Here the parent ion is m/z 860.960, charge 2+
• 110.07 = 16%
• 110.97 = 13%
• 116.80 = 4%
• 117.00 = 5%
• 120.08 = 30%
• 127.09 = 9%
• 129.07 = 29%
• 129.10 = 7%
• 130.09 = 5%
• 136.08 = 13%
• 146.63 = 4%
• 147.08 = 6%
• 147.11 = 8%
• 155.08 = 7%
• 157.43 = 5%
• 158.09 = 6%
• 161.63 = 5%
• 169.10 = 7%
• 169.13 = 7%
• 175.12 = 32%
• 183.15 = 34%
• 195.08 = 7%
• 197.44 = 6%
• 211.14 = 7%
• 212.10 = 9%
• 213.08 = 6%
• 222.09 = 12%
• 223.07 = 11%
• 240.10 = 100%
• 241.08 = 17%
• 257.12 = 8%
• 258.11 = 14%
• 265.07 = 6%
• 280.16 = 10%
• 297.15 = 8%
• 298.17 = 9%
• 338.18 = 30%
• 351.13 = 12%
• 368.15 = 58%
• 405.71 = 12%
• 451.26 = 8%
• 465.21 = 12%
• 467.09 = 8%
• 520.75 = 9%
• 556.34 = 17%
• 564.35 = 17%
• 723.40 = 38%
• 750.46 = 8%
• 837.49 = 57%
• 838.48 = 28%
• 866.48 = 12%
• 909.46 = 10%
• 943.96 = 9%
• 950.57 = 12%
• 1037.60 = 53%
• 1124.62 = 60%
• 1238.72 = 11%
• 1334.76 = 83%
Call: EQQPLSSLSSVLLYR as its M+1 isotope - very likely
PTMs: none
Calculated monoisotopic mass: 1718.9203 Da
Backbone bonds with an ion: 11 of 14
Taxon: Homo sapiens
Precursor neutral mass: 1719.905 Da (M+1 peak)
Explained peaks: y1 175.12; y2 338.18; y3 451.26; y4 564.35; y6 750.46; y7 837.49; y8 950.57; y9 1037.60; y10 1124.62; y12 1334.76; b2 258.11; y1-17 158.09; y13-17(2+) 723.40; b2-18 240.10; b2-17 241.08; b3-18 368.15; b4-18 465.21; int(PL-28) 183.15; int(PL) 211.14; int(QQ) 257.12; int(PLS-18) 280.16; int(PLS) 298.17; Y immonium 136.08

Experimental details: The sample analysed here came from Homo sapiens. The protease used was trypsin. Dissociation method: HCD.